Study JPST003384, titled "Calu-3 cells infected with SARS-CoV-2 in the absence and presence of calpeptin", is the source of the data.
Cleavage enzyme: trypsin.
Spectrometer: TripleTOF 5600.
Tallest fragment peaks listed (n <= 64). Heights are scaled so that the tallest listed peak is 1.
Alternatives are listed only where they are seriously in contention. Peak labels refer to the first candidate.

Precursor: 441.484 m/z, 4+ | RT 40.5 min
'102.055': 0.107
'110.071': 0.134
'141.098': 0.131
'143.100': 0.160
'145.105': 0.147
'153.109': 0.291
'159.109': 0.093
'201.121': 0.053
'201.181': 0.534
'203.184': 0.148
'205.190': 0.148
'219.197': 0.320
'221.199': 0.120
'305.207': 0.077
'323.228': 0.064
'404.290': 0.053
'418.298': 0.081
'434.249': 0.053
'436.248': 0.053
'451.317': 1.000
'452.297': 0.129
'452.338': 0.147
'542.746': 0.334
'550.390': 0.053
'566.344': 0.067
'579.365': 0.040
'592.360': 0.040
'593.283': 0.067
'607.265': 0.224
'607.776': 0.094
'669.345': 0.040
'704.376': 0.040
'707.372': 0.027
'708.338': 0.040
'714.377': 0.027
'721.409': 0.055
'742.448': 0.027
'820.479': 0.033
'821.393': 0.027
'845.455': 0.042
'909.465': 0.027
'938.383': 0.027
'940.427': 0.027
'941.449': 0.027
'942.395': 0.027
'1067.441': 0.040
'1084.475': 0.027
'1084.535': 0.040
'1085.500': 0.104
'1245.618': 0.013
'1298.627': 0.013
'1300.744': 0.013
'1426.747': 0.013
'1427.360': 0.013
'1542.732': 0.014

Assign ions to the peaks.
y(1) at 451.317, y(2) at 550.390, b(1) at 436.248, b(2) at 592.360, b(3) at 721.409, b(4) at 820.479, b(6) at 1084.475, b(6)++ at 542.746, b(7)++ at 607.265, b(3)-NH3 at 704.376, imm. E at 102.055

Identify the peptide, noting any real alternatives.
[+304.2054]-MREVC[+45.9877]DEVK[+304.2054] [0.99]